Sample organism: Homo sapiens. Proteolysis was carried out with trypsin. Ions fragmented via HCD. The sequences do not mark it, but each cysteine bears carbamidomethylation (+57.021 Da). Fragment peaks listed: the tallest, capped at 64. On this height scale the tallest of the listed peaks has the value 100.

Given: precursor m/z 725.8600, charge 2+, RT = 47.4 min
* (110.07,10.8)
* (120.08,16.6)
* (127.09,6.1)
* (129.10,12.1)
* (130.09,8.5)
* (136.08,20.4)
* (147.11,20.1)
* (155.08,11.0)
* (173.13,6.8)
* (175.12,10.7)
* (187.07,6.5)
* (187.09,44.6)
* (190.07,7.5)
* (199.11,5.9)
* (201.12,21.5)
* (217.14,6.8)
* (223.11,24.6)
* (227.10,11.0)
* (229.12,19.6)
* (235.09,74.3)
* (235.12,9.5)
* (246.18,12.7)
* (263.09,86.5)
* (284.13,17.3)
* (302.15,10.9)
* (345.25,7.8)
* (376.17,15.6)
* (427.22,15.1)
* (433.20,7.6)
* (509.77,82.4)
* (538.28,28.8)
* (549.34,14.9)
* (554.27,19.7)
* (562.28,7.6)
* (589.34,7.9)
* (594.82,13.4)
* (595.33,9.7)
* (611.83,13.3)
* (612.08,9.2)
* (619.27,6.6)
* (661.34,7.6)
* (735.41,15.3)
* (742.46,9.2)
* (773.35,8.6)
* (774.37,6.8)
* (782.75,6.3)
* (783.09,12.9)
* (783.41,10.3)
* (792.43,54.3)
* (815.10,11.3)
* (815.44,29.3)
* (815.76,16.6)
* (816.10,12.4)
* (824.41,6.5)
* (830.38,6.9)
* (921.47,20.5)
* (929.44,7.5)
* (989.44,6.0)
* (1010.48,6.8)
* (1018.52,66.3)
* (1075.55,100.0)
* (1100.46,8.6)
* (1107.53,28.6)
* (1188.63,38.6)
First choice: MMLGPEGGEGFVVK (high, 99%)
Mods: none
Molecular formula: C64H103N15O19S2
Monoisotopic mass: 1449.6996 Da
Precursor error: +4.0 ppm
From protein: Heterogeneous nuclear ribonucleoprotein F (HNRNPF, P52597)
Position in protein: 1-14
Taxon: Homo sapiens
Observed mass: 1449.705 Da
Ion assignments: imm F at 120.08 | int. GP-CO at 127.09 | y1-H2O at 129.10 | y1-NH3 at 130.09 | y1 at 147.11 | int. GP at 155.08 | int. EG at 187.07 | int. PE-CO at 199.11 | int. PE at 227.10 | a2 at 235.09 | y2 at 246.18 | b2 at 263.09 | int. GPE at 284.13 | int. MLG at 302.15 | y3 at 345.25 | b3 at 376.17 | b4 at 433.20 | y10++ at 509.77 | y11++ at 538.28 | y5 at 549.34 | y12++ at 594.82 | y7 at 735.41 | y8 at 792.43 | y9 at 921.47 | y10 at 1018.52 | y11 at 1075.55 | y12 at 1188.63